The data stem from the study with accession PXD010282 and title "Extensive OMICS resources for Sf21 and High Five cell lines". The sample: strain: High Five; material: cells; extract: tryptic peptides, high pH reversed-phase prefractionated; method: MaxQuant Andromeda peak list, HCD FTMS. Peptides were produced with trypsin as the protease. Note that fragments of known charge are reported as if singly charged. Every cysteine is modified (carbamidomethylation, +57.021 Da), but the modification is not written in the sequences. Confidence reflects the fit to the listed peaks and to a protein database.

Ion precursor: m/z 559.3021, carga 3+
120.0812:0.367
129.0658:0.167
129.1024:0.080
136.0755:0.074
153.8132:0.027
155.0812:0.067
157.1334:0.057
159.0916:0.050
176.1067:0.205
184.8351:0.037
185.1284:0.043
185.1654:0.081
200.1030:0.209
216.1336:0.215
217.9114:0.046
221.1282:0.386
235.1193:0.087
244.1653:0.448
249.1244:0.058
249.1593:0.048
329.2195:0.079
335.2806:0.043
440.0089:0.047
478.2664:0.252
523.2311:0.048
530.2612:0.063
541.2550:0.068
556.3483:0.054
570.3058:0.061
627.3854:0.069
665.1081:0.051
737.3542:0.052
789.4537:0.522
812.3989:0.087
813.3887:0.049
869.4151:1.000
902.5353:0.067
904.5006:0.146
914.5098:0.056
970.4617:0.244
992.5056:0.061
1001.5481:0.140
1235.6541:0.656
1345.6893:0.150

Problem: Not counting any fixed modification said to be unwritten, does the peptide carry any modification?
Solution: No, none to report.

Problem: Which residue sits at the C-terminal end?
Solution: Residue: lysine (K).

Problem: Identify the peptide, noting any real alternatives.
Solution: GAALQPHSTWAALQPK, probability 99%

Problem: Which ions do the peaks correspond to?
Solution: 1235.6541 = y11 | 244.1653 = y2 | 200.1030 = b3 | 129.0658 = b2 | 1345.6893 = y12-18 | 1001.5481 = y9 | 129.1024 = y1-18 | 627.3854 = y6 | 914.5098 = y8 | 556.3483 = y5 | 159.0916 = immonium W